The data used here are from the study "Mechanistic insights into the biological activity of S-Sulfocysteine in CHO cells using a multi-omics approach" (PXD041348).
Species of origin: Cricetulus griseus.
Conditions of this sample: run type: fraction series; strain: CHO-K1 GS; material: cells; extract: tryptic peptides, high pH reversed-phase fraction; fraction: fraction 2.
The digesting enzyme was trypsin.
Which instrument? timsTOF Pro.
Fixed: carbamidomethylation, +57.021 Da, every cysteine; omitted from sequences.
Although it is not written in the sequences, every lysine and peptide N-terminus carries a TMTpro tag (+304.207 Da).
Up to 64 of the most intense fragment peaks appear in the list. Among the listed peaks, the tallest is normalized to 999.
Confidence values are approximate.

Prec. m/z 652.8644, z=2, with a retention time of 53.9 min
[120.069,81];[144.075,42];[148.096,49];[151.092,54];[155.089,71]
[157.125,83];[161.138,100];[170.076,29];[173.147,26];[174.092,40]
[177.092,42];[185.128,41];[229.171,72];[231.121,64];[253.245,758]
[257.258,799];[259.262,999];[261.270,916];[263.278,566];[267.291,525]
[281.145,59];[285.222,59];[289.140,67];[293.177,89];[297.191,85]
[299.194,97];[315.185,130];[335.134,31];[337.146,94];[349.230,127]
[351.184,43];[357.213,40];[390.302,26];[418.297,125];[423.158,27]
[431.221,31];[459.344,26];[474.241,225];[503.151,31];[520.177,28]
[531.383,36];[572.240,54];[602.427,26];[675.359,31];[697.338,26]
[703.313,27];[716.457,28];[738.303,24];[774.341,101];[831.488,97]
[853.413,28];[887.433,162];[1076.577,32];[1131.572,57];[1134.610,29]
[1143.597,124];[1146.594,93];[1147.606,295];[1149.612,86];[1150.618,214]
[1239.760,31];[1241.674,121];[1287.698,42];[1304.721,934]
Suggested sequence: IIANDQGNR 65% / another sequence or form 35%
Measured neutral mass: 1303.714 Da
Annotation: a1 at 390.30, b1 at 418.30, y4 at 474.24, b2 at 531.38, y5-NH3 at 572.24, b3 at 602.43, y6 at 703.31, b4 at 716.46, y7 at 774.34, b5 at 831.49, y8 at 887.43, prec at 1304.72